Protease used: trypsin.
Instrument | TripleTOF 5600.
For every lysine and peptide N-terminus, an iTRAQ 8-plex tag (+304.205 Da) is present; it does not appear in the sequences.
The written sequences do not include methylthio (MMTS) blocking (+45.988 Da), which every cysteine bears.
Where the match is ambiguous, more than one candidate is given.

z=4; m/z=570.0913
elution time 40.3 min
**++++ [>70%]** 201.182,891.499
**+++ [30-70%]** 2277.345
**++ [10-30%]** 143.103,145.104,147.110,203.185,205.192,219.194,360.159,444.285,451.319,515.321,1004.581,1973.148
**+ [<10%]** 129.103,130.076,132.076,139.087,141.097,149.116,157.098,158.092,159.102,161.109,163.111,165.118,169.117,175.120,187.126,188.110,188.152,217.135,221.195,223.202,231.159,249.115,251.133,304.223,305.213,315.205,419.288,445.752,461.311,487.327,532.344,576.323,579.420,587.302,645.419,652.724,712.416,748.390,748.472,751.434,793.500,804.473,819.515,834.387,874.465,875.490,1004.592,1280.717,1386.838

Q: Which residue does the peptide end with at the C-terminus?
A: Lysine, K.

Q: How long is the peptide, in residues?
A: 11 residues.

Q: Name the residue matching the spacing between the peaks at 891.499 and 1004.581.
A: A gap of 113.082 fits leucine or isoleucine (L/I), residue mass 113.084.

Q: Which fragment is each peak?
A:
m/z 451.319: y1 +K
m/z 1386.838: y6
m/z 751.434: y7^2 +D
m/z 461.311: b1 +R
m/z 231.159: b1^2
m/z 532.344: b2 +A
m/z 315.205: b3^2 +P
m/z 891.499: b5 +FD
m/z 1004.581: b6 +L
m/z 576.323: b7^2 +F
m/z 1280.717: b8 +E
m/z 515.321: b2-17
m/z 874.465: b5-17
m/z 2277.345: p
m/z 305.213: intact tag

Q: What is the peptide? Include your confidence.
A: RAPFDLFENKK
Match confidence: near certain

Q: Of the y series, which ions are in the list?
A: y1, y6 and y7.

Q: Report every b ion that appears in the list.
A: b1, b2, b3, b5, b6, b7 and b8.